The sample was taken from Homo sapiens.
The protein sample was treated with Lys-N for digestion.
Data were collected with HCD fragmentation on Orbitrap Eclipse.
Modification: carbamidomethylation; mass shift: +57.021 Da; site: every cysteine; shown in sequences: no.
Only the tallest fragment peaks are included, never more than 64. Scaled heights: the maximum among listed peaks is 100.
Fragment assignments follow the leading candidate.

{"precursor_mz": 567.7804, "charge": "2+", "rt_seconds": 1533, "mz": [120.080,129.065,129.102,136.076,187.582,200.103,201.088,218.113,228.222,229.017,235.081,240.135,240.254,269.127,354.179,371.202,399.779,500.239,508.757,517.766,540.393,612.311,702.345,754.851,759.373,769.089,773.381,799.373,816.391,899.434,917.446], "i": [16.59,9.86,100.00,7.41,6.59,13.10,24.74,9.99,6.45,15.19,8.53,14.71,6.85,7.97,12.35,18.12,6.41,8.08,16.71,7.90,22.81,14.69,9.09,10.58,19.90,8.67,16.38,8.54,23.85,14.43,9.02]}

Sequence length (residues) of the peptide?
11 amino acid residues.

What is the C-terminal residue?
Alanine, written A.

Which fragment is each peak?
y2 218.113
b3 371.202
b6 612.311
b7 759.373
b8 816.391
b9 917.446
y2-H2O 200.103
y2-NH3 201.088
b2-NH3 240.135
b3-NH3 354.179
b8-NH3 799.373
b9-H2O 899.434
immonium F 120.080

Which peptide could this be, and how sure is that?
KQNPSGFGTQA, near certain